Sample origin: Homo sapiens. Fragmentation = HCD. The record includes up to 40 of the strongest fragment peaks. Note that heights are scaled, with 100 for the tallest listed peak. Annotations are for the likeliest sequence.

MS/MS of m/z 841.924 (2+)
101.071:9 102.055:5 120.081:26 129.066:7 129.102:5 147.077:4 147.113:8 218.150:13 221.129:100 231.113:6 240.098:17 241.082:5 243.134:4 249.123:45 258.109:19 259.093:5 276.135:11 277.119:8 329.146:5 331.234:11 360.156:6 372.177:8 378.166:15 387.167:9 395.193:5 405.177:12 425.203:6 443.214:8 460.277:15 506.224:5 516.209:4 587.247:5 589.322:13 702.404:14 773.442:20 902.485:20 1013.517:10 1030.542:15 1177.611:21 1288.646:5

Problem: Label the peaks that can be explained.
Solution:
147.11 y1 +K
218.15 y2 +A
331.23 y3 +L
460.28 y4 +E
589.32 y5 +E
702.40 y6 +L
773.44 y7 +A
902.49 y8 +E
1030.54 y9 +Q
1177.61 y10 +F
249.12 b2 +TF
378.17 b3 +E
506.22 b4 +Q
129.10 y1-H2O
1013.52 y9-NH3
1288.65 y11-NH3
231.11 b2-H2O
360.16 b3-H2O
221.13 a2
240.10 int(EQ-H2O)
241.08 int(EE-H2O)
243.13 int(LE)
258.11 int(EQ)
259.09 int(EE)
276.14 int(QF)
277.12 int(FE)
329.15 int(QEA)
372.18 int(LEE)
387.17 int(FEQ-H2O)
405.18 int(FEQ)
443.21 int(EALE)
101.07 imm Q
102.06 imm E
120.08 imm F

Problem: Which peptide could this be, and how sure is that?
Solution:
1. TFEQFQEALEELAK (prob. 0.99)

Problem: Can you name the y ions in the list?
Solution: y1, y2, y3, y4, y5, y6, y7, y8, y9 and y10.

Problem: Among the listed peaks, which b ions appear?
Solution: b2, b3 and b4.

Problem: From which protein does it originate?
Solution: Tubulin polymerization-promoting protein (TPPP, O94811), residues 112 to 125.

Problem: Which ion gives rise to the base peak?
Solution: The ion at m/z 221.129 is a2, corresponding to the first 2 residues (TF), charge 1+, minus CO.